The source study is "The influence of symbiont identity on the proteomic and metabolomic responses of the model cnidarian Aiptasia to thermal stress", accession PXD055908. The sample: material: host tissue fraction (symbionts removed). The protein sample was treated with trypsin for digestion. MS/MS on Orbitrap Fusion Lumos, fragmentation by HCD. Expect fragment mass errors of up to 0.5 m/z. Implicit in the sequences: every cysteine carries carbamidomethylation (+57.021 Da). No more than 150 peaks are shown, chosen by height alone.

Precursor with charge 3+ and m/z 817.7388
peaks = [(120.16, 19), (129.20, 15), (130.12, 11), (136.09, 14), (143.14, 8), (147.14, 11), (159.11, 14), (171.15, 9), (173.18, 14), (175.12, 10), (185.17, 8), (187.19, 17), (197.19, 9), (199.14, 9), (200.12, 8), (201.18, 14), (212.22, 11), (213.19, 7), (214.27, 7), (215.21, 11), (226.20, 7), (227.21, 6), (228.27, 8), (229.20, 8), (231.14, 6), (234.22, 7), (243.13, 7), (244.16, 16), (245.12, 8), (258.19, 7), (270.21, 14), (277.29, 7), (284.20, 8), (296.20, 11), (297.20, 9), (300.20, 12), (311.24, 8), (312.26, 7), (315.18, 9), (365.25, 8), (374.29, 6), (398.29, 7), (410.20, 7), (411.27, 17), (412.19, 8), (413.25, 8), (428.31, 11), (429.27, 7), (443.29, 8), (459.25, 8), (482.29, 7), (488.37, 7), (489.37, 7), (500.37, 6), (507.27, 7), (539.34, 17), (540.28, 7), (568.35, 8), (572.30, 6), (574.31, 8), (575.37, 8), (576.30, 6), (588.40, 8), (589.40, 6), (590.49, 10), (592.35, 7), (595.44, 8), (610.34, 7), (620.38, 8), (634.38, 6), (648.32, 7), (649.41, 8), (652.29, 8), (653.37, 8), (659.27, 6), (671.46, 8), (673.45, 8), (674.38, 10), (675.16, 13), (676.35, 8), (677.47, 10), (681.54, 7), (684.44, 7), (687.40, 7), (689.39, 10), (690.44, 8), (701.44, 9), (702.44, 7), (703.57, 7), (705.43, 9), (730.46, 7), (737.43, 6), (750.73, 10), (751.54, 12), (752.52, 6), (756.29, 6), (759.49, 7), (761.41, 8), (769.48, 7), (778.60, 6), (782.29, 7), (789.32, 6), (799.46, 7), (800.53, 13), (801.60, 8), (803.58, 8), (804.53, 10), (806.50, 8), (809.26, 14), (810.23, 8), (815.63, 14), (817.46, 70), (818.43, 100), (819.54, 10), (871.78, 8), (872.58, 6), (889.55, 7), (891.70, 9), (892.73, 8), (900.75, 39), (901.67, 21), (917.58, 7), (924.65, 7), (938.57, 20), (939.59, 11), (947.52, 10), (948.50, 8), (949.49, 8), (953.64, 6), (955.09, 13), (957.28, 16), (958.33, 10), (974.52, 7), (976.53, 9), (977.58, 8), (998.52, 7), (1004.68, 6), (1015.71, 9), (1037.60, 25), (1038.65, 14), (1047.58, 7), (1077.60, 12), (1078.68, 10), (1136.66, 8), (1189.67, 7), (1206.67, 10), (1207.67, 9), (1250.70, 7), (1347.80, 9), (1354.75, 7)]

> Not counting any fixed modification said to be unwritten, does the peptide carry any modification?
Yes. Modification(s): cyclisation to pyroglutamate on the N-terminus.

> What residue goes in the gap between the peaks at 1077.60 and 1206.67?
The match is glutamate (E): gap 129.07, residue mass 129.04.

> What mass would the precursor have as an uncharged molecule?
Mass (neutral) 2450.195 Da, computed as (m/z − 1.00728) × 3.

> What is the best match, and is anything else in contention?
  (-17.03)-QLADQLGLEFFETSAKDNTNVK, 99%

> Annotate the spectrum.
120.16: immonium F, 129.20: y1-H2O, 147.14: y1, 197.19: a2, 296.20: b3, 411.27: b4, 539.34: b5, 540.28: b5 13C, 575.37: y5, 634.38: b6-H2O, 652.29: b6, 677.47: y12²⁺, 804.53: b8-H2O, 815.63: y14²⁺, 889.55: y8, 900.75: y16²⁺, 957.28: y17²⁺, 976.53: y9, 1037.60: b19-H2O²⁺, 1077.60: y10, 1206.67: y11, 1207.67: y11 13C

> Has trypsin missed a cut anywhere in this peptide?
1 in total, after K16.

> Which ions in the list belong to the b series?
b3, b4, b5 and b6.